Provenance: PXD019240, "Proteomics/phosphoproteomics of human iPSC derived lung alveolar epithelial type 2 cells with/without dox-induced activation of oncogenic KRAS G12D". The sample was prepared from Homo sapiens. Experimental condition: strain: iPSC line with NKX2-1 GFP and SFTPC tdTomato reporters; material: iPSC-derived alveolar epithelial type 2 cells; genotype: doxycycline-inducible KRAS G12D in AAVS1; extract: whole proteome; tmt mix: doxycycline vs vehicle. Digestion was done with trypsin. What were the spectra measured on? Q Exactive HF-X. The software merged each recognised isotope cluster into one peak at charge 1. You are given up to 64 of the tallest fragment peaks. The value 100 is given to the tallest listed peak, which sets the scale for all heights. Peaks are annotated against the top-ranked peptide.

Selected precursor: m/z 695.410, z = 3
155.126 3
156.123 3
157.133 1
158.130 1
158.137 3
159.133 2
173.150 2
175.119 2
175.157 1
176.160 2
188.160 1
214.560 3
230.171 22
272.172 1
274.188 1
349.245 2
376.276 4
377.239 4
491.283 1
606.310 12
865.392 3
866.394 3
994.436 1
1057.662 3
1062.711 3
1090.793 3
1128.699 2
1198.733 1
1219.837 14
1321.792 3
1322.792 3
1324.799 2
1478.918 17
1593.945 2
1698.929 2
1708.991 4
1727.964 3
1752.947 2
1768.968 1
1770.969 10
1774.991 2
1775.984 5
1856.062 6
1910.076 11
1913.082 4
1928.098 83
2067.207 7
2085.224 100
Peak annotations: 230.171 = intact tag | 1478.918 = y7 | 1219.837 = y4 | 606.310 = b3 | 377.239 = b1 | 376.276 = y1 | 1090.793 = y3 | 865.392 = b6 | 349.245 = a1 | 1593.945 = y8 | 491.283 = b2 | 994.436 = b7
Rank 1: [TMT6plex]-FNDGSDEK[TMT6plex]K[TMT6plex]K[TMT6plex] (prob. 99%)
Mods: a TMT 6/10/11-plex tag on the N-terminus, a TMT 6/10/11-plex tag on K8, a TMT 6/10/11-plex tag on K9 and a TMT 6/10/11-plex tag on K10; Theoretical neutral mass: 2083.2085 Da; Bond coverage: 6 of 9; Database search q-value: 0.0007; Source protein: ATP synthase F(1) complex subunit alpha, mitochondrial (ATP5F1A, P25705); Observed mass: 2083.208 Da; Stretches of unproven order: G4-D6